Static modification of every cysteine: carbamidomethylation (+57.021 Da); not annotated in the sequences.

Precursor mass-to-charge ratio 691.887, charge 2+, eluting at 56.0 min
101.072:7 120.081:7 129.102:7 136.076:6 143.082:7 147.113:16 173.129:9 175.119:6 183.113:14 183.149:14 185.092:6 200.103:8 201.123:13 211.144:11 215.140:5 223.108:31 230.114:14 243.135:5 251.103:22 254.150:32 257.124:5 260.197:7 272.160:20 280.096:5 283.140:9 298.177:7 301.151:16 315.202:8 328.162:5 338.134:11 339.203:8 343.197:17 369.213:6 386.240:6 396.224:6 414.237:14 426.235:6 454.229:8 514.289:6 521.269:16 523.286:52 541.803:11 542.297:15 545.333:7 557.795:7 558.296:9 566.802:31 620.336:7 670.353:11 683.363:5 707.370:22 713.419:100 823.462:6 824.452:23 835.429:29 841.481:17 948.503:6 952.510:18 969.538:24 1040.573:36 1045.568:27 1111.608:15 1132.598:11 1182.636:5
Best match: LSAAAQQPAGDIIK
Estimated confidence: uncertain, 50%
Other candidates: LSAAAQQPAGDILK - uncertain, 50%
These differ only by I and L, which have the same mass.
Measured neutral mass: 1381.759 Da
Fragment matches (first sequence): 147.113 -> y1, 260.197 -> y2, 545.333 -> y5, 713.419 -> y7, 841.481 -> y8, 969.538 -> y9, 1040.573 -> y10, 1111.608 -> y11, 201.123 -> b2, 272.160 -> b3, 343.197 -> b4, 414.237 -> b5, 542.297 -> b6, 670.353 -> b7, 129.102 -> y1-18, 823.462 -> y8-18, 824.452 -> y8-17, 952.510 -> y9-17, 183.113 -> b2-18, 254.150 -> b3-18, 396.224 -> b5-18, 173.129 -> a2, 315.202 -> a4, 386.240 -> a5, 143.082 -> int AA, 200.103 -> int AQ, 230.114 -> int SAA, 257.124 -> int QQ, 301.151 -> int SAAA, 328.162 -> int AQQ, 454.229 -> int PAGDI, 101.072 -> immonium Q

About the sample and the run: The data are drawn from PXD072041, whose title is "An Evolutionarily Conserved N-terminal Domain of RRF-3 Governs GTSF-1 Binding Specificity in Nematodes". The study's record names Caenorhabditis briggsae and Pristionchus pacificus. Sample conditions: material: whole animals (gravid adults); genotype: wild type; treatment: IgG control (rabbit IgG); time: adult; extract: immunoprecipitation. The peptides result from digestion with trypsin. MS instrument: Q Exactive Plus | fragmentation: HCD.